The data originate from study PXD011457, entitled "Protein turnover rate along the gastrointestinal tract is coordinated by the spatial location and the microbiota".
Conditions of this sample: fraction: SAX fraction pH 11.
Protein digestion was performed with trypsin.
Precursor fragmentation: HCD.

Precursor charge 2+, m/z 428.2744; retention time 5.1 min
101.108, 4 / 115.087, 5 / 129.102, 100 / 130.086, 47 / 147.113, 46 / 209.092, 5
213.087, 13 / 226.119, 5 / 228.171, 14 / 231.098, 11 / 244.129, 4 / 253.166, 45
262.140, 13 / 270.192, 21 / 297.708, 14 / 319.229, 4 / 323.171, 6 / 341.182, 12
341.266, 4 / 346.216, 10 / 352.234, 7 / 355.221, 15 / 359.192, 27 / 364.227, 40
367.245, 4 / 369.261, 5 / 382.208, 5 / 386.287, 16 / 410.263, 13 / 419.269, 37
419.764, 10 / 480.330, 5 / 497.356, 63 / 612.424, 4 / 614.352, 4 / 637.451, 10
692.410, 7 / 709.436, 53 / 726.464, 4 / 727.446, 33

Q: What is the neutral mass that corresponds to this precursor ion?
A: The m/z less the proton mass (1.00728), all multiplied by 2, is 854.534 Da.

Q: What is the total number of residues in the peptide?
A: It has 7 residues.

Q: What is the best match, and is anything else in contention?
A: IRVKPDK
Confidence: very likely

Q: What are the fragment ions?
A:
  101.11 imm. K
  129.10 y1-H2O
  130.09 y1-NH3
  147.11 y1
  213.09 internal PD
  228.17 internal VK
  244.13 y2-H2O
  253.17 b2-NH3
  262.14 y2
  270.19 b2
  297.71 b5^2+
  341.18 y3-H2O
  341.27 a3
  346.22 b6-H2O^2+
  352.23 b3-NH3
  355.22 b6^2+
  359.19 y3
  369.26 b3
  419.27 p-H2O^2+
  419.76 p-NH3^2+
  480.33 b4-NH3
  497.36 b4
  692.41 b6-NH3
  709.44 b6

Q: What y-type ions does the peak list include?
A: y1, y2 and y3.

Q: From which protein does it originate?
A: Electron transfer flavoprotein subunit beta (Etfb, Q9DCW4), residues 20 to 26; it is shared, with other genes numbering 1.